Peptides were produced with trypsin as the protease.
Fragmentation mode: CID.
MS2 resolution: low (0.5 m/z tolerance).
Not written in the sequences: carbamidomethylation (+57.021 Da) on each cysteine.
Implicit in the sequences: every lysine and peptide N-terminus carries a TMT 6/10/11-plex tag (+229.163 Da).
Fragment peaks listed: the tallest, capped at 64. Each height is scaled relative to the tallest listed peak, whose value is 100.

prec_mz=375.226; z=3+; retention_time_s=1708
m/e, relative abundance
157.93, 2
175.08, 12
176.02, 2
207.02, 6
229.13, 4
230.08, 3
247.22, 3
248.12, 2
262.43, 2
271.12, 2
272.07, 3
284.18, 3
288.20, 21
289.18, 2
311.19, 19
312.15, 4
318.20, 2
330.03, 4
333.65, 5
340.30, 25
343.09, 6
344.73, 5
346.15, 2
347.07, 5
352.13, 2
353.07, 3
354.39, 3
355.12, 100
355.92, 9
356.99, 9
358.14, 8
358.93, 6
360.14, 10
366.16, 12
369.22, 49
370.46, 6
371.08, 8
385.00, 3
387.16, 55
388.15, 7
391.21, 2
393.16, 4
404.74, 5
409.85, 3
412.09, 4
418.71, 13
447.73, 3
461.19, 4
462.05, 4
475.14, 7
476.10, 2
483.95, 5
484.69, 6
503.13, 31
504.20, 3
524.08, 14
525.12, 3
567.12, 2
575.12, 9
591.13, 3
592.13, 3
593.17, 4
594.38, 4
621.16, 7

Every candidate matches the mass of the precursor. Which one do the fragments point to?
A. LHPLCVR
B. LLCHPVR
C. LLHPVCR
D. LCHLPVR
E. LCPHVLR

E

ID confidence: secure, 99%
Assignments:
- y1, 175.08
- y2, 288.20
- y5++, 311.19
- b1, 343.09
- b4-H2O++, 360.14
- y3, 387.16
- y3 isotope, 388.15
- b5++, 418.71
- b2, 503.13
- b2 isotope, 504.20
- y4, 524.08
- y4 isotope, 525.12
- y5, 621.16